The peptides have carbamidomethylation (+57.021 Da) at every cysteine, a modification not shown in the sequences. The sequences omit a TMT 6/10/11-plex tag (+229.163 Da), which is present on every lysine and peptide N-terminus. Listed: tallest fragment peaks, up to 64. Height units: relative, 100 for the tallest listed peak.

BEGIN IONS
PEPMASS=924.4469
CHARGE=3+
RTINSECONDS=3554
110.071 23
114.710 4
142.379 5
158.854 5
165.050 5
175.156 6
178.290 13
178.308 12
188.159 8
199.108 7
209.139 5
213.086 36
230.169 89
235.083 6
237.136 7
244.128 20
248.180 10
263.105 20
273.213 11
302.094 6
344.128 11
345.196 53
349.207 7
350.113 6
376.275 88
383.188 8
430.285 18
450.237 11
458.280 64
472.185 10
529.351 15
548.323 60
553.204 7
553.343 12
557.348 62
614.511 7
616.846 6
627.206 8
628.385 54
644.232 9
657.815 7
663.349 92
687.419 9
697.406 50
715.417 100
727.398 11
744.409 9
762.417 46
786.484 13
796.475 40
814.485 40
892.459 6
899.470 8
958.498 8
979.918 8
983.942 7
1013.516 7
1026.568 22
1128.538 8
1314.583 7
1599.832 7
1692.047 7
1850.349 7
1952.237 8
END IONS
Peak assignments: 376.275 = y1, 548.323 = y3, 663.349 = y4, 762.417 = y5, 899.470 = y6, 450.237 = y6^2+, 1013.516 = y7, 1128.538 = y8, 345.196 = b1, 458.280 = b2, 557.348 = b3, 628.385 = b4, 715.417 = b5, 814.485 = b6, 1026.568 = b8, 744.409 = y5-18, 697.406 = b5-18, 796.475 = b6-18, 430.285 = a2, 529.351 = a3, 687.419 = a5, 209.139 = internal HV-28, 213.086 = internal PD, 237.136 = internal HV, 344.128 = internal PDM, 472.185 = internal PDMQ, 644.232 = internal PDMQGD, 110.071 = immonium H, 230.169 = intact tag
Interpretation: DLVASVPDMQGDGEDNHVDGDK
Match probability: 0.99
PTMs: only the fixed ones | Formula: C109[13C]8H185N29[15N]2O44S | Calculated mass: 2770.3121 Da | Error: +2.4 ppm | Bonds covered: 14 of 21 | Neutral mass: 2770.319 Da | Order taken from the database: P7-D8, M9-E14, G20-D21

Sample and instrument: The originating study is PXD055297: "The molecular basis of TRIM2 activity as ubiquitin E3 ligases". Species in the dataset: Homo sapiens and Mus musculus. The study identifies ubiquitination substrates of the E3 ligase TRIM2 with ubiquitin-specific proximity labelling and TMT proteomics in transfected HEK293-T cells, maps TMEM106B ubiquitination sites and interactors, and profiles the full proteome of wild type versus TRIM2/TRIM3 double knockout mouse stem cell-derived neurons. Sample details: method: TMT isobaric labelling, high pH reversed-phase fractionation, nanoLC-MS/MS DDA; fraction: fraction 7. Enzyme used for proteolysis: trypsin. Fragment ions were generated by HCD.